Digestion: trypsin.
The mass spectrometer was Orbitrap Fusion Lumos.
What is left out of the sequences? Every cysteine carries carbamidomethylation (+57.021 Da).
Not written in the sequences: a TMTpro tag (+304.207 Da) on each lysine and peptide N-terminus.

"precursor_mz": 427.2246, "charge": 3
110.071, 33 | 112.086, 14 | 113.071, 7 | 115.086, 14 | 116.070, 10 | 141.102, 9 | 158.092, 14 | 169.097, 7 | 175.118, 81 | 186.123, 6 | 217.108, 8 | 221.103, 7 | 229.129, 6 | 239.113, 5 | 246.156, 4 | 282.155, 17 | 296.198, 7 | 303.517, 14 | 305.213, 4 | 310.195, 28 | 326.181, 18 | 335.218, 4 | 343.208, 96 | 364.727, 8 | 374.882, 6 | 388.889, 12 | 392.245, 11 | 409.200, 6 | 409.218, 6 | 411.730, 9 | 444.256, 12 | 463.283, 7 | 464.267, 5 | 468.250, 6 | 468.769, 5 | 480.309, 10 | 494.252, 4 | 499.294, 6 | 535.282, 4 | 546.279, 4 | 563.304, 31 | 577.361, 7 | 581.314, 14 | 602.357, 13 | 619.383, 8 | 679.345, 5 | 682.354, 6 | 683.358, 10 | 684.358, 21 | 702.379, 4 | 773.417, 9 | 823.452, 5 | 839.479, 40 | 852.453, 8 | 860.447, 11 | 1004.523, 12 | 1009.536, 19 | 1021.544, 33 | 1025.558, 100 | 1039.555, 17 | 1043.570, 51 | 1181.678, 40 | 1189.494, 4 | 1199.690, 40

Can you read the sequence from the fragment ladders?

The precursor ion at m/z 427.2246 carries charge 3+, so its neutral mass is 1278.652 Da.

The y series goes from the C-terminus, and its starting value is water plus a proton (19.018):
y1 175.118: +156.100 = R
y2 246.156: +71.038 = A
y3 343.208: +97.052 = P
Between the last y ion and the whole peptide (MH+): 936.45 = a gap that this step does not resolve

b series, reading in from the N-terminus, initial value a proton (1.007):
b1 392.245: +391.238 = S with the terminal +304.21
b2 463.283: +71.038 = A
b3 619.383: +156.100 = R

From b 619.383, y 343.208 and the neutral mass: 318.08 = a gap that this step does not resolve

The steps fix SAR(318.08 Da)PAR, where a mass stands for residues that they leave open.

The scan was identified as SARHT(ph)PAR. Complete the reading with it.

Gap 318.08 -> HT(ph) (318.073)
Peptide mass: 1278.652 Da (calculated).

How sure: high
Marked peaks: [(175.118, "y1"), (246.156, "y2"), (343.208, "y3"), (392.245, "b1"), (463.283, "b2"), (619.383, "b3"), (310.195, "b3(2+)"), (158.092, "y1-17"), (229.129, "y2-17"), (326.181, "y3-17"), (563.304, "y5-98"), (282.155, "y5-98(2+)"), (602.357, "b3-17"), (839.479, "b5-98"), (468.769, "b6-98(2+)"), (141.102, "internal-PA-28"), (169.097, "internal-PA"), (110.071, "immonium H"), (112.086, "immonium R-17"), (305.213, "intact tag")]